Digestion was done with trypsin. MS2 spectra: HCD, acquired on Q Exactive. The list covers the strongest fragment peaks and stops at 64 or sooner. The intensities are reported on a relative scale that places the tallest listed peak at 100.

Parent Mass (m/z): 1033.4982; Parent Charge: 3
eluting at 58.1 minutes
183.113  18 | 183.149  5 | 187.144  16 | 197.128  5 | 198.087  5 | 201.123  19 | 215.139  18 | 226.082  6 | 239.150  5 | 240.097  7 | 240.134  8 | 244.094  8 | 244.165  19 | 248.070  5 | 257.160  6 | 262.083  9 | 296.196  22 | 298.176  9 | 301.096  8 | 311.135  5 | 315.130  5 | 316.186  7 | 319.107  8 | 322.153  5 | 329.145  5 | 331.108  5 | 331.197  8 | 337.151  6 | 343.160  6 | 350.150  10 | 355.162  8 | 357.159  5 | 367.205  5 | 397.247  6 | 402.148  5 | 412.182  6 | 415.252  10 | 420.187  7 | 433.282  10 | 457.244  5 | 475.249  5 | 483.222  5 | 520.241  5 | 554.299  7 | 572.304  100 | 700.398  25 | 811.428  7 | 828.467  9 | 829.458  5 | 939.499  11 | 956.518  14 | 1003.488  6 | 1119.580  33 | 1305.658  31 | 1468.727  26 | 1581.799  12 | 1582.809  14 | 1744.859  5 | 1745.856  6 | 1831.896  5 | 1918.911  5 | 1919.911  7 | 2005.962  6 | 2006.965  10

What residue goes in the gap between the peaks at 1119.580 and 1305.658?
A difference of 186.078 is observed; it matches tryptophan (W), residue mass 186.079.

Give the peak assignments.
183.113 is b(2)-H2O, 187.144 is internal TL-CO, 197.128 is internal TL-H2O, 201.123 is b(2), 215.139 is internal TL, 244.165 is y(2), 248.070 is internal C[Carbamidomethyl]S, 257.160 is internal QK, 262.083 is internal TC[Carbamidomethyl], 296.196 is b(3)-H2O, 298.176 is internal TLT-H2O, 301.096 is internal C[Carbamidomethyl]SA-H2O, 316.186 is internal TLT, 319.107 is internal C[Carbamidomethyl]SA, 322.153 is internal YW-CO, 329.145 is internal PGSS, 331.197 is y(3), 350.150 is internal YW, 397.247 is b(4)-H2O, 415.252 is b(4), 420.187 is internal YQQ, 457.244 is y(5)-H2O, 475.249 is y(5), 554.299 is y(6)-H2O, 572.304 is y(6), 700.398 is y(7), 811.428 is y(8)-NH3, 828.467 is y(8), 939.499 is y(9)-NH3, 956.518 is y(9), 1003.488 is y(17)++, 1119.580 is y(10), 1305.658 is y(11), 1468.727 is y(12), 1581.799 is y(13), 1582.809 is y(13) isotope, 1744.859 is y(14), 1745.856 is y(14) isotope, 1831.896 is y(15), 1918.911 is y(16), 1919.911 is y(16) isotope, 2005.962 is y(17), 2006.965 is y(17) isotope

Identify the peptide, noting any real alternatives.
VTLTC[Carbamidomethyl]SASSSVSSSYLYWYQQKPGSSPK - very strong, 99%